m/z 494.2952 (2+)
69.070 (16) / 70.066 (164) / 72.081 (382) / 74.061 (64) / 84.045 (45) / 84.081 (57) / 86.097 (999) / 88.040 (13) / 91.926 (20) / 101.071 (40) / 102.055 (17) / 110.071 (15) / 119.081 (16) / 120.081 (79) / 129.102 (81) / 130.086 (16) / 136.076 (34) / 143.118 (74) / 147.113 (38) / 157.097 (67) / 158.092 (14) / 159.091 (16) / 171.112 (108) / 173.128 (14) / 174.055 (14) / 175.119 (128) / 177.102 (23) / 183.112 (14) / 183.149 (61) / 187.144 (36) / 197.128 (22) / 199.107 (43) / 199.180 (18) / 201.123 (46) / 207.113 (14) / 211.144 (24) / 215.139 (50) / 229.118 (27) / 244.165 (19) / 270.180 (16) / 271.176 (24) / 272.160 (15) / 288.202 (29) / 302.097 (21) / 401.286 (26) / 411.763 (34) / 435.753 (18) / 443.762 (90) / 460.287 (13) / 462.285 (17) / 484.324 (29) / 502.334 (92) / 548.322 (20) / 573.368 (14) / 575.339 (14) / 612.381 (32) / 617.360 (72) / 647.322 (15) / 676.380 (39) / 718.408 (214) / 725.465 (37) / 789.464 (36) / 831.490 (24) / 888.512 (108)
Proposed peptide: VGITDTILR
Estimated probability: 98%
Not ruled out: none found
Modified residues: none | Mass error: -0.2 ppm | Backbone bonds with an ion: 8 of 8 | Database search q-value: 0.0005 | Source protein: Pyruvate carboxylase (TEPIRE1_1425, F4LUC9) | Protein positions: 9-17 | Neutral mass: 986.576 Da | Order taken from the database: none
Interpreted peaks:
69.070 (16) n/a / 70.066 (164) n/a / 72.081 (382) immonium V / 74.061 (64) immonium T / 84.045 (45) n/a / 84.081 (57) n/a / 86.097 (999) immonium L/I / 88.040 (13) immonium D / 91.926 (20) n/a / 101.071 (40) n/a / 102.055 (17) n/a / 110.071 (15) n/a / 119.081 (16) n/a / 120.081 (79) n/a / 129.102 (81) a2 / 130.086 (16) n/a / 136.076 (34) n/a / 143.118 (74) internal GI-CO / 147.113 (38) n/a / 157.097 (67) b2 / 158.092 (14) y1-NH3 / 159.091 (16) n/a / 171.112 (108) internal GI / 173.128 (14) n/a / 174.055 (14) n/a / 175.119 (128) y1 / 177.102 (23) n/a / 183.112 (14) n/a / 183.149 (61) n/a / 187.144 (36) internal IT-CO / 197.128 (22) internal IT-H2O / 199.107 (43) n/a / 199.180 (18) n/a / 201.123 (46) n/a / 207.113 (14) n/a / 211.144 (24) n/a / 215.139 (50) internal IT / 229.118 (27) n/a / 244.165 (19) n/a / 270.180 (16) b3 / 271.176 (24) y2-NH3 / 272.160 (15) internal GIT / 288.202 (29) y2 / 302.097 (21) n/a / 401.286 (26) y3 / 411.763 (34) n/a / 435.753 (18) y8-H2O++ / 443.762 (90) n/a / 460.287 (13) n/a / 462.285 (17) n/a / 484.324 (29) y4-H2O / 502.334 (92) y4 / 548.322 (20) n/a / 573.368 (14) n/a / 575.339 (14) n/a / 612.381 (32) n/a / 617.360 (72) y5 / 647.322 (15) n/a / 676.380 (39) n/a / 718.408 (214) y6 / 725.465 (37) n/a / 789.464 (36) n/a / 831.490 (24) y7 / 888.512 (108) y8

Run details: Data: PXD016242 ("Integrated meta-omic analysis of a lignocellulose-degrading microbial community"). Sample details: organism: SEM1b microbial consortium (Ruminiclostridium thermocellum, Coprothermobacter proteolyticus, Methanothermobacter thermautotrophicus and others); material: cells from culture; medium: spruce cellulose medium; time: 18 h. Digestion: trypsin. How were the spectra acquired? On Q Exactive, using HCD.